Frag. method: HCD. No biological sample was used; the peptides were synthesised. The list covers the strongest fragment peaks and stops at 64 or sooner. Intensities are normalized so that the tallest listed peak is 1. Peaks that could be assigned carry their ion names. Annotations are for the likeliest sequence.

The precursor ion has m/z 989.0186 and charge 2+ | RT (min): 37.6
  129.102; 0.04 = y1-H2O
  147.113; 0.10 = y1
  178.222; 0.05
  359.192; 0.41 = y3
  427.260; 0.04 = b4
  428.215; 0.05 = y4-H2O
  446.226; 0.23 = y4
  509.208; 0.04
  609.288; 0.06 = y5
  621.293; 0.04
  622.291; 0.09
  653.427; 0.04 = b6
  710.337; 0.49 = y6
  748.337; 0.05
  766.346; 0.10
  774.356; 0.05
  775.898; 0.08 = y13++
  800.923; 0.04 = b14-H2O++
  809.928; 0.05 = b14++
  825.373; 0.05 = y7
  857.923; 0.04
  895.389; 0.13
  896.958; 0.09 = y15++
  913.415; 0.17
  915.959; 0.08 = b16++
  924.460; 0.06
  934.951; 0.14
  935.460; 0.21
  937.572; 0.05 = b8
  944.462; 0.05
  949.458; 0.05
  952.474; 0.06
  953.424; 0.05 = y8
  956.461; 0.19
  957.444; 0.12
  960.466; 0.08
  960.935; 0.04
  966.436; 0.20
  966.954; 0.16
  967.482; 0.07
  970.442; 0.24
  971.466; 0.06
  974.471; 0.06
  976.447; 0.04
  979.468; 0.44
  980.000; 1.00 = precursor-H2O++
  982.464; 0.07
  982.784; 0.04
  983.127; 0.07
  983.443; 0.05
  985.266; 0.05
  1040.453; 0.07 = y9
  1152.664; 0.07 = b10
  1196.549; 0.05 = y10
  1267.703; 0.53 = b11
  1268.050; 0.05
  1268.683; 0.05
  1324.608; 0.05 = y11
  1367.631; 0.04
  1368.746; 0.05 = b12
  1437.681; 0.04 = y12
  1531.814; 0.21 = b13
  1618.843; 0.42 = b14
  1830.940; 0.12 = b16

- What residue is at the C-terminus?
  Lysine, i.e. K.

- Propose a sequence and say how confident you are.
  IAIELLQRSQDTYSPDK
Conf.: 99%

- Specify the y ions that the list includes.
  y1, y3, y4, y5, y6, y7, y8, y9, y10, y11, y12, y13 and y15.

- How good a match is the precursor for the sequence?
  A theoretical m/z of 989.0180 puts the error at +0.6 ppm.